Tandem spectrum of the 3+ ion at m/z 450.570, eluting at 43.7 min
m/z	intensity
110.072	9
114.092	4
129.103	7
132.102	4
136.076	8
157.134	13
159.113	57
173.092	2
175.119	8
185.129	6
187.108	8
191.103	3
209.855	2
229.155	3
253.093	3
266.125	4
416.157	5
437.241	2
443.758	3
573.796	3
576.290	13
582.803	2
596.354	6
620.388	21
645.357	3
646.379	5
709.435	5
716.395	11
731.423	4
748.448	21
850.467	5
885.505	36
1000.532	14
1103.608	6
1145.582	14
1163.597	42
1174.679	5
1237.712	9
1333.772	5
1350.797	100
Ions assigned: immonium H 110.07 | immonium Y 136.08 | a2 159.11 | y1 175.12 | b2 187.11 | internal-DH 253.09 | internal-HQ 266.13 | internal-YDH 416.16 | y5 620.39 | y6-NH3 731.42 | y6 748.45 | y7 885.51 | y8 1000.53 | y9-H2O 1145.58 | y9 1163.60
Peptide matches:
- SVYDHQGIFKR: 99%
Explained intensity: 53% | Source protein: Dehydrodolichyl diphosphate synthase complex subunit NUS1 (NUS1, Q96E22) | Organism: Homo sapiens | Precursor neutral mass: 1348.688 Da | Order not shown by the fragments: S1-V2, G7-K10

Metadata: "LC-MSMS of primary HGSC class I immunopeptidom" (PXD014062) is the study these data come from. Sampled organism(s): Homo sapiens. The sample: material: ovarian tumor tissue; clinical group: high-grade serous ovarian carcinoma; extract: MHC class I immunoprecipitated peptides (W6/32). No protease was used to prepare these peptides. Instrument: Q Exactive HF.